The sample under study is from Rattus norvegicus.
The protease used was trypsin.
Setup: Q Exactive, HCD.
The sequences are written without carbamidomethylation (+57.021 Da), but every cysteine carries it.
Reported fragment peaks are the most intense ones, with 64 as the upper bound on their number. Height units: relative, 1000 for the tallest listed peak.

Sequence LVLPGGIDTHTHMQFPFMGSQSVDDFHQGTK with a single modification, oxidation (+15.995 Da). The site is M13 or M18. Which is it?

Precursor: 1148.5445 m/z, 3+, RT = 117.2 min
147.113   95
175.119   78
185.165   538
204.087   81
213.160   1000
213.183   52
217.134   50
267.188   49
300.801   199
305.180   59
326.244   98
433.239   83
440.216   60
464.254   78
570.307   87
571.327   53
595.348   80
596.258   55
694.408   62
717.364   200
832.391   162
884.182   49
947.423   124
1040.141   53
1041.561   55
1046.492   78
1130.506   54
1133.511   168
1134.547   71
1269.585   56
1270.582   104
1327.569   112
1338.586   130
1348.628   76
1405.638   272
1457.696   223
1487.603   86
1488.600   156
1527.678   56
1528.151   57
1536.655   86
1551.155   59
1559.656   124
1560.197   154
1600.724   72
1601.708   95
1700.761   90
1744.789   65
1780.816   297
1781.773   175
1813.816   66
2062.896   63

The location is M13: LVLPGGIDTHTHM[Oxidation]QFPFMGSQSVDDFHQGTK. The ion evidence from y14 at 1536.655 and y16 at 1780.816 matches a modified M13 and not a modification on M18.

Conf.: 95%
Annotation:
147.113 y1
185.165 a2
213.160 b2
305.180 y3
326.244 b3
433.239 y4
440.216 PGGID internal
570.307 y5
717.364 y6
832.391 y7
947.423 y8
1046.492 y9
1133.511 y10
1348.628 y12
1405.638 y13
1536.655 y14
1551.155 y28-NH3^2
1780.816 y16